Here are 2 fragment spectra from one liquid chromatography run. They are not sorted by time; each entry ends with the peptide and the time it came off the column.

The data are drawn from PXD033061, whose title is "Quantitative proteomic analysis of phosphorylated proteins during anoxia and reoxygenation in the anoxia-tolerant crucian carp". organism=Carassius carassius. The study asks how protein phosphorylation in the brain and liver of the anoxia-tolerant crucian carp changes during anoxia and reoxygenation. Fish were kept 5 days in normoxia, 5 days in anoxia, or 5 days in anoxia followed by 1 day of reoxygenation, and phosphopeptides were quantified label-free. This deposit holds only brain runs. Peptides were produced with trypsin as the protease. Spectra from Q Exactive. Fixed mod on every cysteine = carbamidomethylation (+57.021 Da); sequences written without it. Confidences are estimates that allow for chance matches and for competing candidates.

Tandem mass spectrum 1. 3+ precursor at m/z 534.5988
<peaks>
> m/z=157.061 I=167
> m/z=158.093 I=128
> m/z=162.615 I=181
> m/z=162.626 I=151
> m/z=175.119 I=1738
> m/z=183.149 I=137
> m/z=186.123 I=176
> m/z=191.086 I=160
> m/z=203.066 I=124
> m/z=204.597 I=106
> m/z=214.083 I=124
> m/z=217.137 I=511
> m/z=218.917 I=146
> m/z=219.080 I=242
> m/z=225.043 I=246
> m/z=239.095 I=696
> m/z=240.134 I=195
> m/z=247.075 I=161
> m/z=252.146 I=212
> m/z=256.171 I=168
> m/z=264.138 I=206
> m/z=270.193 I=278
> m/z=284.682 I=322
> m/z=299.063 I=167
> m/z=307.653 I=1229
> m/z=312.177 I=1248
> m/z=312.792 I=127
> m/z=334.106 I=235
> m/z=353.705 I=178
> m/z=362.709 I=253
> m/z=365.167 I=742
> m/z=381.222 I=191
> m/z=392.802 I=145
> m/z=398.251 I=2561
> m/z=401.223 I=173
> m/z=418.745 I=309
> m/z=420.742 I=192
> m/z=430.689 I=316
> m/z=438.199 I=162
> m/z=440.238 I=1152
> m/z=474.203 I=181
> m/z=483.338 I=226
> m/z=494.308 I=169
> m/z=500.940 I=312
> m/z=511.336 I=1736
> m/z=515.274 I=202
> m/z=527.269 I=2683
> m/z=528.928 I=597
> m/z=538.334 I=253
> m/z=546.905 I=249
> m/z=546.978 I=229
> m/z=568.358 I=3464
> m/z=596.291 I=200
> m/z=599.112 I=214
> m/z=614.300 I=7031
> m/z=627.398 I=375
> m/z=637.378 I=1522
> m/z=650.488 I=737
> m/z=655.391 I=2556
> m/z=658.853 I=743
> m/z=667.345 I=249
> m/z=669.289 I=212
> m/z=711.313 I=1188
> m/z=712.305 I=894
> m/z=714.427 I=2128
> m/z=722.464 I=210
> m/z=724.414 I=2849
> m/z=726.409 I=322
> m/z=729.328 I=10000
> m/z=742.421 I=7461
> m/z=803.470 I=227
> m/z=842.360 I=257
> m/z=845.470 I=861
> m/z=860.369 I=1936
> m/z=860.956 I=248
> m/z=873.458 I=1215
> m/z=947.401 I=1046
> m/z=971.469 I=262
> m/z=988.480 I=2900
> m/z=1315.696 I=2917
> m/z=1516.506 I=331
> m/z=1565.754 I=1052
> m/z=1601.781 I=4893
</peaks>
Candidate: RLQLGSSMDSSQHR - confident, 99%
Assigned peaks:
ion	m/z
y1 +R	175.119
y2 +H	312.177
y3 +Q	440.238
y4 +S	527.269
y4++	264.138
y5 +S	614.300
y5++	307.653
y6 +D	729.328
y6++	365.167
y7 +M	860.369
y7++	430.689
y8 +S	947.401
y8++	474.203
b2 +RL	270.193
b3 +Q	398.251
b4 +L	511.336
b4++	256.171
b5 +G	568.358
b5++	284.682
b6 +S	655.391
b7 +S	742.421
b8 +M	873.458
b9 +D	988.480
y1-NH3	158.093
y5-H2O	596.291
y6-H2O	711.313
y6-NH3	712.305
y7-H2O	842.360
b3-NH3	381.222
b4-NH3	494.308
b6-H2O	637.378
b7-H2O	724.414
b7-H2O++	362.709
b9-NH3	971.469
a4	483.338
a6	627.398
a7	714.427
a8	845.470
p-NH3+++	528.928
p	1601.781
internal SM-CO	191.086
internal DS	203.066
internal SM	219.080
internal MD	247.075
internal SMD	334.106
Eluted at 18.2 min

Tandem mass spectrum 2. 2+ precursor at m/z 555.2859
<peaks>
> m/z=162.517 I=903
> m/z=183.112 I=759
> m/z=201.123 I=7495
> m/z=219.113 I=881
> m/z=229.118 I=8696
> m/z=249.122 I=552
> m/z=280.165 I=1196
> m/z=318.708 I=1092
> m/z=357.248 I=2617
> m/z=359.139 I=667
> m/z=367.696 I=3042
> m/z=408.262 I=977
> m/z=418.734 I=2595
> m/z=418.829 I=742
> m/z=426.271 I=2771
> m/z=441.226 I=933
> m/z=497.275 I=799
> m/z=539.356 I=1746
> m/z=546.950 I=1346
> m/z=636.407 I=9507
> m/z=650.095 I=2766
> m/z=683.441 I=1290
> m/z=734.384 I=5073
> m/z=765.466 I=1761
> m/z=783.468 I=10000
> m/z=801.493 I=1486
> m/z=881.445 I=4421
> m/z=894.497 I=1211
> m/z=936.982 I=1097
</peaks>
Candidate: VEFPLS(+79.97)PLK - confident, 99%
Assigned peaks:
ion	m/z
y3 +PLK	357.248
y6 +PLS(+79.97)	734.384
y6++	367.696
y7 +F	881.445
y7++	441.226
b2 +VE	229.118
y4-H3PO4	426.271
y5-H3PO4	539.356
y6-H3PO4	636.407
y6-H3PO4++	318.708
y7-H3PO4	783.468
a2	201.123
Eluted at 118.4 min